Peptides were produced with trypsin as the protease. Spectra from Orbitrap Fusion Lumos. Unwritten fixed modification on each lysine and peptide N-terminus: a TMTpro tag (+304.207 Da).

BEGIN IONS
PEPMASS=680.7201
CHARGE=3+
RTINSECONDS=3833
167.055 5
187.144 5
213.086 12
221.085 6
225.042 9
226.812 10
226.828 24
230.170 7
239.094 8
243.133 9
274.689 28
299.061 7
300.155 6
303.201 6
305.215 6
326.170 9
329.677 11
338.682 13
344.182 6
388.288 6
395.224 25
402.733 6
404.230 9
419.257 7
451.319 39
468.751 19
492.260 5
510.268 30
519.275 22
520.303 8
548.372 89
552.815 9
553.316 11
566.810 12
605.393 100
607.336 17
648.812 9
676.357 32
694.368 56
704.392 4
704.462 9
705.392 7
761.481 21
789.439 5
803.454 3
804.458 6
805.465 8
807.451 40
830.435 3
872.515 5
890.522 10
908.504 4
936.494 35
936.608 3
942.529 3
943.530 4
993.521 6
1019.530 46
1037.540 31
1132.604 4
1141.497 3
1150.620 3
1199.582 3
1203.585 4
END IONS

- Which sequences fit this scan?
  NTSSLETIEGVGPK
Estimated confidence: 0.99
Alternatives: none in contention

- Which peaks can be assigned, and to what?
  243.133 (internal LE), 274.689 (y2^2), 300.155 (internal IEG), 303.201 (y3^2), 305.215 (whole tag), 326.170 (internal LET-H2O), 344.182 (internal LET), 419.257 (b1), 451.319 (y1), 520.303 (b2), 548.372 (y2), 605.393 (y3), 607.336 (b3), 676.357 (b4-H2O), 694.368 (b4), 704.462 (y4), 761.481 (y5), 789.439 (b5-H2O), 807.451 (b5), 872.515 (y6-H2O), 890.522 (y6), 908.504 (a6), 936.494 (b6), 1019.530 (b7-H2O), 1037.540 (b7), 1150.620 (b8)